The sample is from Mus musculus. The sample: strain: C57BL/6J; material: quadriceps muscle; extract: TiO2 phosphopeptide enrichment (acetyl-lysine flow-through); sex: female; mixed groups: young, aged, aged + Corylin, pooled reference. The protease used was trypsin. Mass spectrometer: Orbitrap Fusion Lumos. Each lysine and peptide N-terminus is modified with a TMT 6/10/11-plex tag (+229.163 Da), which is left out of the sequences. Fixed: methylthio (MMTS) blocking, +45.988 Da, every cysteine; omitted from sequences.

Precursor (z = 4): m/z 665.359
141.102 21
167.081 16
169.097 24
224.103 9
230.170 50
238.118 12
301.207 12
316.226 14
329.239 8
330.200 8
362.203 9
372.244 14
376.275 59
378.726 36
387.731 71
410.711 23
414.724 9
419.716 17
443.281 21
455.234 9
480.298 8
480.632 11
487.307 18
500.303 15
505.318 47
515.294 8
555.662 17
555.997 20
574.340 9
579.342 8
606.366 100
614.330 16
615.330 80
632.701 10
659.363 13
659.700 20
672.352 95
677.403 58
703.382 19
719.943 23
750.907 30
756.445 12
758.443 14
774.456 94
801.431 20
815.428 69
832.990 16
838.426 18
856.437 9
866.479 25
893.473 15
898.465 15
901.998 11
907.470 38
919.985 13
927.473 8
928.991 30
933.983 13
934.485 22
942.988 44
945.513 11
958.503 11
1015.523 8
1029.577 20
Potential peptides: {"AAAGDGPSASEKEPSAPATEK": "near certain"}
Modified residues: only the fixed ones
Theoretical neutral mass: 2657.4117 Da
Explained intensity: 76%
Bonds covered: 18 of 20
Species: Mus musculus
Observed mass: 2657.407 Da
Order not fixed by the main ion series: S10-E11, P14-S15
Marked peaks:
141.102 21 internal-AP-CO
167.081 16 n/a
169.097 24 internal-AP
224.103 9 n/a
230.170 50 cleaved tag
238.118 12 n/a
301.207 12 b1
316.226 14 n/a
329.239 8 n/a
330.200 8 y4-H2O++
362.203 9 n/a
372.244 14 b2
376.275 59 y1
378.726 36 y5-H2O++
387.731 71 y5++
410.711 23 n/a
414.724 9 n/a
419.716 17 n/a
443.281 21 b3
455.234 9 n/a
480.298 8 n/a
480.632 11 n/a
487.307 18 y2-H2O
500.303 15 b4
505.318 47 y2
515.294 8 y8++
555.662 17 n/a
555.997 20 n/a
574.340 9 internal-SEK
579.342 8 n/a
606.366 100 y3
614.330 16 n/a
615.330 80 b5
632.701 10 n/a
659.363 13 n/a
659.700 20 n/a
672.352 95 b6
677.403 58 y4
703.382 19 internal-SEKE
719.943 23 n/a
750.907 30 b12++
756.445 12 y5-H2O
758.443 14 y10++
774.456 94 y5
801.431 20 n/a
815.428 69 b13++
832.990 16 n/a
838.426 18 b8-H2O
856.437 9 b8
866.479 25 y12++
893.473 15 n/a
898.465 15 b15-H2O++
901.998 11 y13++
907.470 38 b15++
919.985 13 n/a
927.473 8 b9
928.991 30 n/a
933.983 13 b16-H2O++
934.485 22 b16-H2O++ 13C
942.988 44 b16++
945.513 11 y14++
958.503 11 n/a
1015.523 8 n/a
1029.577 20 y8